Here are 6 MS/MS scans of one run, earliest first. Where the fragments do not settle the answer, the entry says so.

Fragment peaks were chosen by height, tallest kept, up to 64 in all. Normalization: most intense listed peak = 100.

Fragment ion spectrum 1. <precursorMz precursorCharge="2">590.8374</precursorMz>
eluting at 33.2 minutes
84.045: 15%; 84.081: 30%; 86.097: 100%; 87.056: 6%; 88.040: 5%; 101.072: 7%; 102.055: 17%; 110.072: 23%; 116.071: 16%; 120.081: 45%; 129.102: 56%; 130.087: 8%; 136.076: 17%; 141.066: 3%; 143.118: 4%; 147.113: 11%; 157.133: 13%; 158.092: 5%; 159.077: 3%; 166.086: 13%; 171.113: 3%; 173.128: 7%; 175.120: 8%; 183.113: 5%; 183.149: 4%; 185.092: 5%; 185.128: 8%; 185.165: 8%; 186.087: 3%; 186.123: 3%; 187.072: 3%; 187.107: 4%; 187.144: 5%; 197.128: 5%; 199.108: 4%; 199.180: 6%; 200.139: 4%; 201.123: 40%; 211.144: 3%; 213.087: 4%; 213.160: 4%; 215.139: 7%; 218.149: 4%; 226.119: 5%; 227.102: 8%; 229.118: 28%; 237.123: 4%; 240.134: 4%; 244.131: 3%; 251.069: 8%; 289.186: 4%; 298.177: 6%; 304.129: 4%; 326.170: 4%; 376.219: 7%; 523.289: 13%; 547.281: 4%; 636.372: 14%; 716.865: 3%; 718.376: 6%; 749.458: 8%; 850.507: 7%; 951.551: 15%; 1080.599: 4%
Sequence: VETTLIFSAAK picked at isotope +1
Confidence: 0.99
Elemental formula: C54H90N12O17 | Precursor neutral mass: 1179.660 Da (M+1 peak)
Fragment annotation:
84.045: 15% [imm(E-18)]; 84.081: 30% [imm(K-17)]; 86.097: 100% [imm(L/I)]; 87.056: 6% [unassigned]; 88.040: 5% [unassigned]; 101.072: 7% [unassigned]; 102.055: 17% [imm(E)]; 110.072: 23% [unassigned]; 116.071: 16% [unassigned]; 120.081: 45% [imm(F)]; 129.102: 56% [y1-18]; 130.087: 8% [y1-17]; 136.076: 17% [unassigned]; 141.066: 3% [int(SA-18)]; 143.118: 4% [unassigned]; 147.113: 11% [y1]; 157.133: 13% [unassigned]; 158.092: 5% [unassigned]; 159.077: 3% [int(SA)]; 166.086: 13% [unassigned]; 171.113: 3% [unassigned]; 173.128: 7% [unassigned]; 175.120: 8% [unassigned]; 183.113: 5% [unassigned]; 183.149: 4% [unassigned]; 185.092: 5% [unassigned]; 185.128: 8% [unassigned]; 185.165: 8% [unassigned]; 186.087: 3% [unassigned]; 186.123: 3% [unassigned]; 187.072: 3% [unassigned]; 187.107: 4% [unassigned]; 187.144: 5% [int(TL-28)]; 197.128: 5% [int(TL-18)]; 199.108: 4% [unassigned]; 199.180: 6% [unassigned]; 200.139: 4% [y2-18]; 201.123: 40% [a2]; 211.144: 3% [unassigned]; 213.087: 4% [unassigned]; 213.160: 4% [unassigned]; 215.139: 7% [int(TL)]; 218.149: 4% [y2]; 226.119: 5% [unassigned]; 227.102: 8% [unassigned]; 229.118: 28% [b2]; 237.123: 4% [unassigned]; 240.134: 4% [unassigned]; 244.131: 3% [unassigned]; 251.069: 8% [unassigned]; 289.186: 4% [y3]; 298.177: 6% [unassigned]; 304.129: 4% [unassigned]; 326.170: 4% [unassigned]; 376.219: 7% [y4]; 523.289: 13% [y5]; 547.281: 4% [unassigned]; 636.372: 14% [y6]; 716.865: 3% [unassigned]; 718.376: 6% [unassigned]; 749.458: 8% [y7]; 850.507: 7% [y8]; 951.551: 15% [y9]; 1080.599: 4% [y10]

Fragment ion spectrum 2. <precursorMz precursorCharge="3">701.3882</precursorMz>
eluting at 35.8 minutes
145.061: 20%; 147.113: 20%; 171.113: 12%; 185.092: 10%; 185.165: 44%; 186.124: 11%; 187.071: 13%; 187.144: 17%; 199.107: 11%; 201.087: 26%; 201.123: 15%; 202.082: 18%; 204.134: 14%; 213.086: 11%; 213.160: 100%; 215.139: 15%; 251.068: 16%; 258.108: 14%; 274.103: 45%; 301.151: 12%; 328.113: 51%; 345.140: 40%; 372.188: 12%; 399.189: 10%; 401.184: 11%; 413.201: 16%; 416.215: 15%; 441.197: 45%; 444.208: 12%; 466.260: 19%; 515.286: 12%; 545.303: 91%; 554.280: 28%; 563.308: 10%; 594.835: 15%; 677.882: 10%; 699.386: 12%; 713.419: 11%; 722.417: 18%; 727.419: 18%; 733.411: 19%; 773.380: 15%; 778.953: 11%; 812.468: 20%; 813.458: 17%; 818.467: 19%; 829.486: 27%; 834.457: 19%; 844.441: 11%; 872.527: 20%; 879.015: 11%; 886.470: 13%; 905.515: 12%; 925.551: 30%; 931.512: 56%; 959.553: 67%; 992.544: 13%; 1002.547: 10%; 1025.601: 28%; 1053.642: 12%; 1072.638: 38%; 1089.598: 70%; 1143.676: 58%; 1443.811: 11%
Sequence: SGEAVTLSNVAISGDIAQKLK picked at isotope +1
Confidence: 0.99
Elemental formula: C90H157N25O32 | Precursor neutral mass: 2101.143 Da (M+1 peak)
Fragment annotation:
145.061: 20% [b2]; 147.113: 20% [y1]; 171.113: 12% [unassigned]; 185.092: 10% [unassigned]; 185.165: 44% [unassigned]; 186.124: 11% [unassigned]; 187.071: 13% [unassigned]; 187.144: 17% [unassigned]; 199.107: 11% [unassigned]; 201.087: 26% [unassigned]; 201.123: 15% [unassigned]; 202.082: 18% [unassigned]; 204.134: 14% [unassigned]; 213.086: 11% [unassigned]; 213.160: 100% [unassigned]; 215.139: 15% [unassigned]; 251.068: 16% [unassigned]; 258.108: 14% [int(GEA)]; 274.103: 45% [b3]; 301.151: 12% [int(SNV)]; 328.113: 51% [unassigned]; 345.140: 40% [b4]; 372.188: 12% [int(SNVA)]; 399.189: 10% [unassigned]; 401.184: 11% [unassigned]; 413.201: 16% [unassigned]; 416.215: 15% [a5]; 441.197: 45% [unassigned]; 444.208: 12% [b5]; 466.260: 19% [unassigned]; 515.286: 12% [unassigned]; 545.303: 91% [unassigned]; 554.280: 28% [unassigned]; 563.308: 10% [unassigned]; 594.835: 15% [unassigned]; 677.882: 10% [unassigned]; 699.386: 12% [unassigned]; 713.419: 11% [unassigned]; 722.417: 18% [y14^2]; 727.419: 18% [unassigned]; 733.411: 19% [unassigned]; 773.380: 15% [unassigned]; 778.953: 11% [y15^2]; 812.468: 20% [unassigned]; 813.458: 17% [unassigned]; 818.467: 19% [unassigned]; 829.486: 27% [y16^2]; 834.457: 19% [unassigned]; 844.441: 11% [unassigned]; 872.527: 20% [y8]; 879.015: 11% [y17^2]; 886.470: 13% [unassigned]; 905.515: 12% [y18-18^2]; 925.551: 30% [unassigned]; 931.512: 56% [unassigned]; 959.553: 67% [y9]; 992.544: 13% [unassigned]; 1002.547: 10% [unassigned]; 1025.601: 28% [unassigned]; 1053.642: 12% [unassigned]; 1072.638: 38% [y10]; 1089.598: 70% [unassigned]; 1143.676: 58% [y11]; 1443.811: 11% [y14]

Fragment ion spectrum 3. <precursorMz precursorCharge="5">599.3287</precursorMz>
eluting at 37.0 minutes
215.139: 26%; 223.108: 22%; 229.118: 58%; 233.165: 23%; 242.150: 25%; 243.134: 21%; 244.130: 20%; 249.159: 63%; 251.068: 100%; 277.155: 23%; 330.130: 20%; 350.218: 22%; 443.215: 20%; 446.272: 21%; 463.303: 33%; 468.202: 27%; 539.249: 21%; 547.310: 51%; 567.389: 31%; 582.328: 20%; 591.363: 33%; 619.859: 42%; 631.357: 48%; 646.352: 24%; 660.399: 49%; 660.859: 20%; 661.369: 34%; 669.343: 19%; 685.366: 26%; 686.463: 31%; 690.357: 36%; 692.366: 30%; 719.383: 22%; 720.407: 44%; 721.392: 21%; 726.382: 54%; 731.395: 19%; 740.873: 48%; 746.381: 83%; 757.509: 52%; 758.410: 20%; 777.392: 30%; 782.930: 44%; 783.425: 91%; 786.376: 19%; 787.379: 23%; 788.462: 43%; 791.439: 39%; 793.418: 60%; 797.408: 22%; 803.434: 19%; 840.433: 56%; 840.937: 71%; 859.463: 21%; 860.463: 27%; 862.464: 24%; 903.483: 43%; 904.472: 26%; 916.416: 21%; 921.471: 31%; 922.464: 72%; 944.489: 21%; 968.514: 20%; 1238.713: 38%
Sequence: HVLIQEALSLNEDYKPPADYKPPIIK picked at isotope +1
Confidence: 0.85
Elemental formula: C139H219N33O40 | Precursor neutral mass: 2991.607 Da (M+1 peak)
Fragment annotation:
215.139: 26% [unassigned]; 223.108: 22% [unassigned]; 229.118: 58% [unassigned]; 233.165: 23% [unassigned]; 242.150: 25% [unassigned]; 243.134: 21% [unassigned]; 244.130: 20% [unassigned]; 249.159: 63% [unassigned]; 251.068: 100% [unassigned]; 277.155: 23% [unassigned]; 330.130: 20% [unassigned]; 350.218: 22% [b3]; 443.215: 20% [unassigned]; 446.272: 21% [unassigned]; 463.303: 33% [b4]; 468.202: 27% [unassigned]; 539.249: 21% [unassigned]; 547.310: 51% [unassigned]; 567.389: 31% [y5]; 582.328: 20% [unassigned]; 591.363: 33% [b5]; 619.859: 42% [y11^2]; 631.357: 48% [unassigned]; 646.352: 24% [unassigned]; 660.399: 49% [unassigned]; 660.859: 20% [unassigned]; 661.369: 34% [unassigned]; 669.343: 19% [unassigned]; 685.366: 26% [unassigned]; 686.463: 31% [unassigned]; 690.357: 36% [unassigned]; 692.366: 30% [unassigned]; 719.383: 22% [unassigned]; 720.407: 44% [b6]; 721.392: 21% [unassigned]; 726.382: 54% [unassigned]; 731.395: 19% [unassigned]; 740.873: 48% [unassigned]; 746.381: 83% [unassigned]; 757.509: 52% [unassigned]; 758.410: 20% [unassigned]; 777.392: 30% [unassigned]; 782.930: 44% [unassigned]; 783.425: 91% [unassigned]; 786.376: 19% [unassigned]; 787.379: 23% [unassigned]; 788.462: 43% [unassigned]; 791.439: 39% [b7]; 793.418: 60% [unassigned]; 797.408: 22% [unassigned]; 803.434: 19% [unassigned]; 840.433: 56% [unassigned]; 840.937: 71% [unassigned]; 859.463: 21% [unassigned]; 860.463: 27% [unassigned]; 862.464: 24% [unassigned]; 903.483: 43% [unassigned]; 904.472: 26% [unassigned]; 916.416: 21% [unassigned]; 921.471: 31% [unassigned]; 922.464: 72% [unassigned]; 944.489: 21% [y16^2]; 968.514: 20% [unassigned]; 1238.713: 38% [y11]

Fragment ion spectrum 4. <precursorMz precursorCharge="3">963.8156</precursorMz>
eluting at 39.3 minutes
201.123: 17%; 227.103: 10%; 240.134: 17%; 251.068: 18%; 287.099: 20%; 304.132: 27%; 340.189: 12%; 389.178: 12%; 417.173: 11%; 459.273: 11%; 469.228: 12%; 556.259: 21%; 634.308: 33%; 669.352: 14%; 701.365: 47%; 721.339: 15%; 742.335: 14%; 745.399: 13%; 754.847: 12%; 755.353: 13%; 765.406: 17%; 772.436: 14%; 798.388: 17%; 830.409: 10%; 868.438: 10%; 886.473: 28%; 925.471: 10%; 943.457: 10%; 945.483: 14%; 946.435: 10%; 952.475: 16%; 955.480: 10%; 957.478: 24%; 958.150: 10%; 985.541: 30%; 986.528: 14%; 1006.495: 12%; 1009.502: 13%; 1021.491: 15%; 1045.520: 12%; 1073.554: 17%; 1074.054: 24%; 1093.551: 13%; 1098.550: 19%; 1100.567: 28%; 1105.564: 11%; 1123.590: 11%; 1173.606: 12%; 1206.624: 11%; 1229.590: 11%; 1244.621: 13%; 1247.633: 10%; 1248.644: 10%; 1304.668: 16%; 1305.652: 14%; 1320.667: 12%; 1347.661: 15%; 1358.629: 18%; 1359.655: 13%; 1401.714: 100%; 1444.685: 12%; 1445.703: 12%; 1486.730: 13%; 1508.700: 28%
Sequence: NGDLDQVKDIMEKPGFDVNAEILNGR picked at isotope +2
Confidence: 0.99
Elemental formula: C123H199N35O43S | Precursor neutral mass: 2888.425 Da (M+2 peak)
Fragment annotation:
201.123: 17% [unassigned]; 227.103: 10% [unassigned]; 240.134: 17% [unassigned]; 251.068: 18% [unassigned]; 287.099: 20% [b3]; 304.132: 27% [unassigned]; 340.189: 12% [unassigned]; 389.178: 12% [unassigned]; 417.173: 11% [unassigned]; 459.273: 11% [y4]; 469.228: 12% [unassigned]; 556.259: 21% [unassigned]; 634.308: 33% [unassigned]; 669.352: 14% [unassigned]; 701.365: 47% [y13^2]; 721.339: 15% [unassigned]; 742.335: 14% [b7]; 745.399: 13% [unassigned]; 754.847: 12% [unassigned]; 755.353: 13% [unassigned]; 765.406: 17% [y14^2]; 772.436: 14% [y7]; 798.388: 17% [unassigned]; 830.409: 10% [unassigned]; 868.438: 10% [unassigned]; 886.473: 28% [y8]; 925.471: 10% [unassigned]; 943.457: 10% [unassigned]; 945.483: 14% [unassigned]; 946.435: 10% [unassigned]; 952.475: 16% [unassigned]; 955.480: 10% [unassigned]; 957.478: 24% [p-17^3]; 958.150: 10% [unassigned]; 985.541: 30% [y9]; 986.528: 14% [unassigned]; 1006.495: 12% [unassigned]; 1009.502: 13% [y18^2]; 1021.491: 15% [unassigned]; 1045.520: 12% [unassigned]; 1073.554: 17% [y19^2]; 1074.054: 24% [y19^2+i]; 1093.551: 13% [unassigned]; 1098.550: 19% [b10]; 1100.567: 28% [y10]; 1105.564: 11% [unassigned]; 1123.590: 11% [unassigned]; 1173.606: 12% [unassigned]; 1206.624: 11% [unassigned]; 1229.590: 11% [b11]; 1244.621: 13% [y22^2]; 1247.633: 10% [y11]; 1248.644: 10% [y11+i]; 1304.668: 16% [y12]; 1305.652: 14% [unassigned]; 1320.667: 12% [unassigned]; 1347.661: 15% [unassigned]; 1358.629: 18% [b12]; 1359.655: 13% [unassigned]; 1401.714: 100% [y13]; 1444.685: 12% [unassigned]; 1445.703: 12% [unassigned]; 1486.730: 13% [b13]; 1508.700: 28% [unassigned]

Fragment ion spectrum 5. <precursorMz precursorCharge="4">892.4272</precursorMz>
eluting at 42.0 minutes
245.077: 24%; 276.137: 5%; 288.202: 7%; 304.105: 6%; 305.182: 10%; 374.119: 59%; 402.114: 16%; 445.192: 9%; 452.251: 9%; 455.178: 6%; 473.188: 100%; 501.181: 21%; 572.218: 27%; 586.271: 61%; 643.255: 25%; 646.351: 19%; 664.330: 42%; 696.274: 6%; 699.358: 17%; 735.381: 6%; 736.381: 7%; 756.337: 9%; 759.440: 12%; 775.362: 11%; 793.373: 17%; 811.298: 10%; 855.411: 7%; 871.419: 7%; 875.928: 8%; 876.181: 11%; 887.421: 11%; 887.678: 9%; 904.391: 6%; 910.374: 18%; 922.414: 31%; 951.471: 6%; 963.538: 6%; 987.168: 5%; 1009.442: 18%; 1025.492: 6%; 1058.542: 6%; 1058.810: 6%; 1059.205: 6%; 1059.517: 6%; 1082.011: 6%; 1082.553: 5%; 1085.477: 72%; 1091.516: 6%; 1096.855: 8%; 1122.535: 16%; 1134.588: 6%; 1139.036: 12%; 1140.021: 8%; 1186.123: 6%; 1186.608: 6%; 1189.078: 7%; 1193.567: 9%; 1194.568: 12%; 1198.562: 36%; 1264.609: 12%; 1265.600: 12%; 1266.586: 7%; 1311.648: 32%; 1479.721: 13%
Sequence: ANSGLELIDYNVDNFNLGHPEAFCSEDGAVVKK picked at isotope +1
Confidence: 0.15
Alternative assignments: AN[+0.9840]SGLELIDYNVDNFNLGHPEAFCSEDGAVVKK (prob. 0.05); ANSGLELIDYNVDNFN[+0.9840]LGHPEAFCSEDGAVVKK (prob. 0.05)
The extra dalton could be deamidation or an isotope peak.
Precursor neutral mass: 3565.680 Da (M+1 peak)
Fragment annotation, assuming the first:
245.077: 24% [unassigned]; 276.137: 5% [unassigned]; 288.202: 7% [unassigned]; 304.105: 6% [unassigned]; 305.182: 10% [unassigned]; 374.119: 59% [unassigned]; 402.114: 16% [unassigned]; 445.192: 9% [unassigned]; 452.251: 9% [unassigned]; 455.178: 6% [unassigned]; 473.188: 100% [unassigned]; 501.181: 21% [unassigned]; 572.218: 27% [unassigned]; 586.271: 61% [unassigned]; 643.255: 25% [unassigned]; 646.351: 19% [unassigned]; 664.330: 42% [unassigned]; 696.274: 6% [unassigned]; 699.358: 17% [unassigned]; 735.381: 6% [unassigned]; 736.381: 7% [unassigned]; 756.337: 9% [unassigned]; 759.440: 12% [unassigned]; 775.362: 11% [unassigned]; 793.373: 17% [unassigned]; 811.298: 10% [unassigned]; 855.411: 7% [unassigned]; 871.419: 7% [unassigned]; 875.928: 8% [unassigned]; 876.181: 11% [unassigned]; 887.421: 11% [unassigned]; 887.678: 9% [p-18^4]; 904.391: 6% [unassigned]; 910.374: 18% [unassigned]; 922.414: 31% [unassigned]; 951.471: 6% [unassigned]; 963.538: 6% [unassigned]; 987.168: 5% [unassigned]; 1009.442: 18% [unassigned]; 1025.492: 6% [unassigned]; 1058.542: 6% [unassigned]; 1058.810: 6% [unassigned]; 1059.205: 6% [unassigned]; 1059.517: 6% [b10-17]; 1082.011: 6% [unassigned]; 1082.553: 5% [unassigned]; 1085.477: 72% [unassigned]; 1091.516: 6% [unassigned]; 1096.855: 8% [unassigned]; 1122.535: 16% [unassigned]; 1134.588: 6% [unassigned]; 1139.036: 12% [y21^2]; 1140.021: 8% [unassigned]; 1186.123: 6% [unassigned]; 1186.608: 6% [unassigned]; 1189.078: 7% [unassigned]; 1193.567: 9% [unassigned]; 1194.568: 12% [unassigned]; 1198.562: 36% [unassigned]; 1264.609: 12% [unassigned]; 1265.600: 12% [unassigned]; 1266.586: 7% [unassigned]; 1311.648: 32% [unassigned]; 1479.721: 13% [y14]

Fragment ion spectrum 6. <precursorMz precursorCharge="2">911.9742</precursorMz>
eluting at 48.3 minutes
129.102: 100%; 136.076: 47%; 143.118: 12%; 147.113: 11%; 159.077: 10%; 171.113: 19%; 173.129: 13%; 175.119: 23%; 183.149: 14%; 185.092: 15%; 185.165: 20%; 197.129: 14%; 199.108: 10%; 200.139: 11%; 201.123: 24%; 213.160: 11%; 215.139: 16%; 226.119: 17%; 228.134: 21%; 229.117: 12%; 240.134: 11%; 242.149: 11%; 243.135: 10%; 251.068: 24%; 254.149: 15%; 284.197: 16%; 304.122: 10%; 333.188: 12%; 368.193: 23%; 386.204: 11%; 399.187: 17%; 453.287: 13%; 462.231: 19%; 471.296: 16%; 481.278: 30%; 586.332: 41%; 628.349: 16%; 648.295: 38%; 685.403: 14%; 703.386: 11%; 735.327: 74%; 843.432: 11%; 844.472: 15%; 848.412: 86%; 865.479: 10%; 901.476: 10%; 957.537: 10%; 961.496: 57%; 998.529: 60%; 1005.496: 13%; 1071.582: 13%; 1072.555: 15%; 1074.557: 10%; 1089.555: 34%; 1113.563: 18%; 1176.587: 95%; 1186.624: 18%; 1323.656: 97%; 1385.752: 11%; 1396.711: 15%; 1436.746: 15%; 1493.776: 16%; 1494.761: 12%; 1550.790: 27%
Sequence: GTIGGLFSQILSGEEASR picked at isotope +1
Confidence: 0.99
Elemental formula: C78H128N22O28 | Precursor neutral mass: 1821.934 Da (M+1 peak)
Fragment annotation:
129.102: 100% [unassigned]; 136.076: 47% [unassigned]; 143.118: 12% [int(IG-28)]; 147.113: 11% [unassigned]; 159.077: 10% [b2]; 171.113: 19% [int(IG)]; 173.129: 13% [int(LS-28)]; 175.119: 23% [y1]; 183.149: 14% [unassigned]; 185.092: 15% [unassigned]; 185.165: 20% [unassigned]; 197.129: 14% [int(TI-18)]; 199.108: 10% [unassigned]; 200.139: 11% [unassigned]; 201.123: 24% [int(LS)]; 213.160: 11% [unassigned]; 215.139: 16% [int(TI)]; 226.119: 17% [unassigned]; 228.134: 21% [int(IGG)]; 229.117: 12% [unassigned]; 240.134: 11% [unassigned]; 242.149: 11% [int(QI)]; 243.135: 10% [unassigned]; 251.068: 24% [unassigned]; 254.149: 15% [b3-18]; 284.197: 16% [unassigned]; 304.122: 10% [unassigned]; 333.188: 12% [y3]; 368.193: 23% [b5-18]; 386.204: 11% [b5]; 399.187: 17% [unassigned]; 453.287: 13% [unassigned]; 462.231: 19% [y4]; 471.296: 16% [unassigned]; 481.278: 30% [b6-18]; 586.332: 41% [unassigned]; 628.349: 16% [b7-18]; 648.295: 38% [y6]; 685.403: 14% [unassigned]; 703.386: 11% [unassigned]; 735.327: 74% [y7]; 843.432: 11% [b9-18]; 844.472: 15% [unassigned]; 848.412: 86% [y8]; 865.479: 10% [unassigned]; 901.476: 10% [unassigned]; 957.537: 10% [unassigned]; 961.496: 57% [y9]; 998.529: 60% [unassigned]; 1005.496: 13% [unassigned]; 1071.582: 13% [unassigned]; 1072.555: 15% [unassigned]; 1074.557: 10% [unassigned]; 1089.555: 34% [y10]; 1113.563: 18% [unassigned]; 1176.587: 95% [y11]; 1186.624: 18% [unassigned]; 1323.656: 97% [y12]; 1385.752: 11% [unassigned]; 1396.711: 15% [unassigned]; 1436.746: 15% [y13]; 1493.776: 16% [unassigned]; 1494.761: 12% [unassigned]; 1550.790: 27% [y15]

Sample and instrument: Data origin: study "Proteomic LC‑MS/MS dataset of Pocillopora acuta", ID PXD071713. Origin (species): Pocillopora acuta. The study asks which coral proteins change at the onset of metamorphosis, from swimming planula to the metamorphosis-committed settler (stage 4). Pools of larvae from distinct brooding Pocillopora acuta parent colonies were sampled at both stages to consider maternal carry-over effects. Sample conditions: material: whole larvae (pool of 10); time: planula larva. The protein sample was treated with trypsin for digestion. The spectra come from Q Exactive HF, and fragmentation was by HCD.